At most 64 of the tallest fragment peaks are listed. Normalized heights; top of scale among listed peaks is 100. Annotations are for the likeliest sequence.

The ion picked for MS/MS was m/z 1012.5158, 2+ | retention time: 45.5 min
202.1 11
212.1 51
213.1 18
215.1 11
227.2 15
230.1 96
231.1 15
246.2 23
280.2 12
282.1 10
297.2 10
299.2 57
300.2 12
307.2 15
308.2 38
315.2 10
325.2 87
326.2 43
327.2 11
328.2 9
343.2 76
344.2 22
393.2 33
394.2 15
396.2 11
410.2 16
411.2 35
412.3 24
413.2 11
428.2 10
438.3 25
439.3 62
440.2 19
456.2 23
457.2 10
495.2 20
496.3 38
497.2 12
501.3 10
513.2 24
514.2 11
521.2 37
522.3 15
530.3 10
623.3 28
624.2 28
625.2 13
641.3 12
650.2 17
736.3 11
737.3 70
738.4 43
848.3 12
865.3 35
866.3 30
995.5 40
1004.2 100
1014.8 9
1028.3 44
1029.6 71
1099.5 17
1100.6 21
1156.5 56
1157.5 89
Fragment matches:
- 202.1: a_2
- 212.1: b_2-H2O
- 230.1: b_2
- 246.2: y_2
- 315.2: a_3
- 343.2: b_3
- 393.2: y_3
- 428.2: a_4
- 438.3: b_4-H2O
- 439.3: b_4-NH3
- 440.2: b_4-NH3 13C
- 456.2: b_4
- 495.2: b_5-H2O
- 496.3: b_5-NH3
- 497.2: b_5-NH3 13C
- 513.2: b_5
- 514.2: b_5 13C
- 521.2: y_4
- 522.3: y_4 13C
- 623.3: b_6-H2O
- 641.3: b_6
- 650.2: y_5
- 736.3: b_7-H2O
- 737.3: y_6
- 738.4: y_6 13C
- 848.3: y_7-NH3
- 865.3: y_7
- 1028.3: y_8
- 1099.5: y_9
- 1156.5: y_10
Call: QTLLGQINGAYQSEQFAR (99%)
Cleavages seen: 14 of 17 | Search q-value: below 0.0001 | Protein: Putative NAD(P)H nitroreductase YodC (yodC, P81102) | Residues: 109-126 | Organism: Bacillus subtilis | Measured neutral mass: 2023.017 Da | Order not shown by the fragments: Q1-T2, I7-N8, A17-R18

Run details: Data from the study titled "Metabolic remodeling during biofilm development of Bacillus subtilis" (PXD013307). The biological source of the sample is Bacillus subtilis subsp. subtilis NCIB 3610 = ATCC 6051 = DSM 10. Sample conditions: strain: NCIB 3610; material: pellicle biofilm cells; time: 28 h. Peptides were produced with trypsin as the protease. Dissociation method: HCD. Fragment masses are of low resolution, good to about 0.5 m/z.